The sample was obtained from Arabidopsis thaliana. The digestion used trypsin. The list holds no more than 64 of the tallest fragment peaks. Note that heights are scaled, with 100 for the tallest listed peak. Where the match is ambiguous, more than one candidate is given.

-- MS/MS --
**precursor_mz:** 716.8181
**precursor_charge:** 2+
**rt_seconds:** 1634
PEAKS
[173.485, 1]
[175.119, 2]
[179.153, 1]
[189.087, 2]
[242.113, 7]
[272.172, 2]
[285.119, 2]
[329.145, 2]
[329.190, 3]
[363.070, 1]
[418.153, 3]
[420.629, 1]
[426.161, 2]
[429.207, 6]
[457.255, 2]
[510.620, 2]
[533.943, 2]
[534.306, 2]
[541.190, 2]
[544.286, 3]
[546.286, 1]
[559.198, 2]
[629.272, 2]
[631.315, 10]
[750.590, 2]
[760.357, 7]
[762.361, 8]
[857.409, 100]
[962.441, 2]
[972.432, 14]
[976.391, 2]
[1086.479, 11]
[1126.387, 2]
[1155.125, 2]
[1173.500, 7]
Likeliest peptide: ASTSNDPESSQGPR
Estimated probability: 0.99
Other possibilities: -
PTMs: none | Formula: C55H89N19O26 | Theoretical neutral mass: 1431.6226 Da | Matched intensity: 85% | Bonds covered: 11 of 13 | Order not fixed by the main ion series: A1-T3
Peak labels: 175.119 = y(1); 189.087 = internal-ST; 242.113 = b(3)-H2O; 272.172 = y(2); 329.145 = b(4)-H2O; 329.190 = y(3); 418.153 = internal-TSND; 429.207 = y(8) 2+; 457.255 = y(4); 544.286 = y(5); 559.198 = b(6)-NH3; 629.272 = y(12)-NH3 2+; 631.315 = y(6); 760.357 = y(7); 857.409 = y(8); 972.432 = y(9); 976.391 = b(10); 1086.479 = y(10); 1173.500 = y(11)